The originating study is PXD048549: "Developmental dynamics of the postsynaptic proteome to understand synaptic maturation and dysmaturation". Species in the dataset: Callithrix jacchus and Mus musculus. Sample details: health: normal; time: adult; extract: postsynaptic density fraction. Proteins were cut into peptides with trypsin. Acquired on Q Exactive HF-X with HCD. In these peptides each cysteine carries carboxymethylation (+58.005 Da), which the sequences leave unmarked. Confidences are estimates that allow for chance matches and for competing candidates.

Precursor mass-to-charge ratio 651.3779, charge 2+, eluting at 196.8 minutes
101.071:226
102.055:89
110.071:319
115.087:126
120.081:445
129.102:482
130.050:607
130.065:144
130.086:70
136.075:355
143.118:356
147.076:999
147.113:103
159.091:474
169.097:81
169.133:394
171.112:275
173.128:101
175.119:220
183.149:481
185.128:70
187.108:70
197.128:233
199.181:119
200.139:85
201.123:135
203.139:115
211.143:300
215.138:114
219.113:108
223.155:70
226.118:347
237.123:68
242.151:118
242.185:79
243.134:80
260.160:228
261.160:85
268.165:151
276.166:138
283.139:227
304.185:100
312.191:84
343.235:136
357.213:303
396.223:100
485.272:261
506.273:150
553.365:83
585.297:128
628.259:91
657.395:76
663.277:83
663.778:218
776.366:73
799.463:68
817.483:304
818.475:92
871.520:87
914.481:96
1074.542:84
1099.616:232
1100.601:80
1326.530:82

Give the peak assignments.
203.14 [y2], 260.16 [y3], 485.27 [y5], 242.19 [b2], 343.24 [b3], 553.37 [b5], 817.48 [b7], 1099.62 [b10], 185.13 [y2-H2O], 242.15 [y3-H2O], 799.46 [b7-H2O], 101.07 [Imm-Q], 136.08 [Imm-Y]

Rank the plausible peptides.
  KLTPITYPQGLA 99%